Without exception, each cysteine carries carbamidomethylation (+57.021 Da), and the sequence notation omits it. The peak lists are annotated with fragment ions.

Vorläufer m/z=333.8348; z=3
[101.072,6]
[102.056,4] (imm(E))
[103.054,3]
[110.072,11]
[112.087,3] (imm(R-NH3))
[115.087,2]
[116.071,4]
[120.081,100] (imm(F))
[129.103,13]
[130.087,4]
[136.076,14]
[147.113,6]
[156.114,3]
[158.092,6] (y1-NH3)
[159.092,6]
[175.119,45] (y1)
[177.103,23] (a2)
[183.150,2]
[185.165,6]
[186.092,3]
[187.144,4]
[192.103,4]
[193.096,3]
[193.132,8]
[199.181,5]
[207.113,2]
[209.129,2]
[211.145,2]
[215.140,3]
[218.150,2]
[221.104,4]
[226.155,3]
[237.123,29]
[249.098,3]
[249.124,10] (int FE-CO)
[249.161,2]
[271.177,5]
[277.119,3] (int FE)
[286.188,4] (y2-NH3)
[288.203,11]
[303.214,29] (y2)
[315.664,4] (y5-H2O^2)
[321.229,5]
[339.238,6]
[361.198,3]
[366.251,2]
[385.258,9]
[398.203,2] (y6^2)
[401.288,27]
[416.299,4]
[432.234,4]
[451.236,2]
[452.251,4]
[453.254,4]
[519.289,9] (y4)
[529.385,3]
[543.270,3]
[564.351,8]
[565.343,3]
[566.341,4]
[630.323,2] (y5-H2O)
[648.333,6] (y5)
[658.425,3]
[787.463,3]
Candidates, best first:
#1 GFFETDKR	99%
Theoretical neutral mass: 998.4821 Da; Precursor mass error: +0.4 ppm; Organism: Neurospora crassa; Neutral mass: 998.483 Da; Order taken from the database: G1-F2, T5-D6

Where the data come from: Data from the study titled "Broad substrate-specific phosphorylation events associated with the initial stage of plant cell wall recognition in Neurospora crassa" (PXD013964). Sample origin: Neurospora crassa. The sample: strain: FGSC 2489; genotype: wild type; medium: Vogel's salts, pre-grown on 2% sucrose; treatment: D-galacturonic acid + L-rhamnose; dose: 1 mM each; time: 2 minute. The proteins underwent trypsin digestion. Data acquired on Q Exactive.